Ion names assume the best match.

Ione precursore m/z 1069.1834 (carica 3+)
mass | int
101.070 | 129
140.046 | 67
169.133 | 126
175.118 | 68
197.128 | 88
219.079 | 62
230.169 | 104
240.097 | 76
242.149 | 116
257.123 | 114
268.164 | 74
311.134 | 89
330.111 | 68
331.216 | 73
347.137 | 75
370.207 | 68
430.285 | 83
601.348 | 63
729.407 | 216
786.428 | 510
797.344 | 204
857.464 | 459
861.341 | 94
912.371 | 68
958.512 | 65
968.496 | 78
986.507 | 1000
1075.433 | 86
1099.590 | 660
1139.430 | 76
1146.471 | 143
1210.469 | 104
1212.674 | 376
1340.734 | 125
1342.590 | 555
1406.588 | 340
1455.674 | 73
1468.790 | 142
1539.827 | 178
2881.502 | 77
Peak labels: 175.118: y1, 861.341: y6, 1139.430: y8, 1210.469: y9, 1406.588: y11, 331.216: b1, 430.285: b2, 601.348: b5, 729.407: b6, 786.428: b7, 857.464: b8, 986.507: b9, 1099.590: b10, 1212.674: b11, 1340.734: b12, 1468.790: b13, 1539.827: b14, 797.344: y6-CH4SO, 912.371: y7-CH4SO, 1075.433: y8-CH4SO, 1146.471: y9-CH4SO, 1342.590: y11-CH4SO, 1455.674: y12-CH4SO, 968.496: b9-H2O, 958.512: a9, 169.133: int PV-CO, 197.128: int PV, 219.079: int AM(+15.99), 242.149: int LQ, 257.123: int QQ, 268.164: int PVA, 347.137: int QAM(+15.99), 370.207: int LQQ, 101.070: immonium Q, 230.169: cleaved tag
Suggested sequence: (+229.16)-TVGGGQGAEILQQAM(+15.99)LPVAYDNHC(+57.02)M(+15.99)QR 99%
Intensity explained: 95%; Species: Nematostella vectensis; Precursor neutral mass: 3204.528 Da; Order taken from the database: M15-L16, P17-V18, Y20-D21, N22-Q26

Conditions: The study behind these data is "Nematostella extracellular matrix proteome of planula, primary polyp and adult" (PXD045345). The sample analysed here came from Nematostella vectensis. Conditions of this sample: material: decellularized mesoglea (extracellular matrix). Protease for the digest: trypsin. Tandem mass spectra were obtained on Q Exactive.